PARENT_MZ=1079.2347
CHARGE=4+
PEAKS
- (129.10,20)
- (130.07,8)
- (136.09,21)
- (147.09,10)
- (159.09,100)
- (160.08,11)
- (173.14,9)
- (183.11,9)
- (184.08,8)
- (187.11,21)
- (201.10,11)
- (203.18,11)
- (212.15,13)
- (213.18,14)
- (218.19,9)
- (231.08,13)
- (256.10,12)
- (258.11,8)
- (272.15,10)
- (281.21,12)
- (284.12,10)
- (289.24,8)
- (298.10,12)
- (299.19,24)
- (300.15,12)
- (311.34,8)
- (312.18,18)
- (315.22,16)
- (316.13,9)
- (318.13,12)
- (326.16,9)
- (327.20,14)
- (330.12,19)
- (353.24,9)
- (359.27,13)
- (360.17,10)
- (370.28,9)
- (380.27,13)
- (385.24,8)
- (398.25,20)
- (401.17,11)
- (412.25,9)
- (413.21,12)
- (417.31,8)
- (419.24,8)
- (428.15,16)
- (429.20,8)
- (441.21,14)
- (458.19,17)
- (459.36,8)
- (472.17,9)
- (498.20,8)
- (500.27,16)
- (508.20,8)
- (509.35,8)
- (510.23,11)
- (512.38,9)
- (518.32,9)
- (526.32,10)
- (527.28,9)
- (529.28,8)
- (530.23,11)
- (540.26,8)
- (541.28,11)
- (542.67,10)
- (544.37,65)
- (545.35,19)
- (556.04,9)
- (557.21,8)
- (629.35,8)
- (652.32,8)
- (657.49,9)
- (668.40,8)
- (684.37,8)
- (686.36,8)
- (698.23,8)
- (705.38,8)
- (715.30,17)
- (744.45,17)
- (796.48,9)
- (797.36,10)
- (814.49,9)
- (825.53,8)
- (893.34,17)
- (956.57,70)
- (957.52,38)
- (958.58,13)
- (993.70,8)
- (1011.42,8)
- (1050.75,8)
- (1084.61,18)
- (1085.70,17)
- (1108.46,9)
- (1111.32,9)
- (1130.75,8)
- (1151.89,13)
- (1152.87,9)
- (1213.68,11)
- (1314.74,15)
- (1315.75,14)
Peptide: GAWPNS[Phospho]VMGEVTEVDSSGESDDTVIEDITEKPDSLPSAAAK
Confidence in the match: 65%
Other contenders: GAWPNSVMGEVTEVDS[Phospho]SGESDDTVIEDITEKPDSLPSAAAK, probability 10%; GAWPNSVMGEVTEVDSS[Phospho]GESDDTVIEDITEKPDSLPSAAAK, probability 10%; GAWPNSVMGEVT[Phospho]EVDSSGESDDTVIEDITEKPDSLPSAAAK, probability 10%
The site of the modification is ambiguous.
Protein's organism: Mus musculus; Precursor neutral mass: 4312.910 Da
Ions assigned under the best match: {"129.10": "b2", "147.09": "y1", "159.09": "immonium W", "218.19": "y2", "289.24": "y3", "315.22": "b3", "412.25": "b4", "526.32": "b5", "544.37": "y6", "545.35": "y6 13C", "657.49": "y7", "744.45": "y8", "825.53": "b8-98", "956.57": "y10", "957.52": "y10 13C", "1011.42": "b10-98", "1050.75": "y20^2 or b20^2", "1084.61": "y11", "1151.89": "y22^2", "1213.68": "y12", "1314.74": "y13", "1315.75": "y13 13C"}

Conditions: The sample under study is from Mus musculus. The instrument in this experiment was Orbitrap Fusion Lumos. Low-resolution MS/MS; allow 0.5 m/z on fragment masses.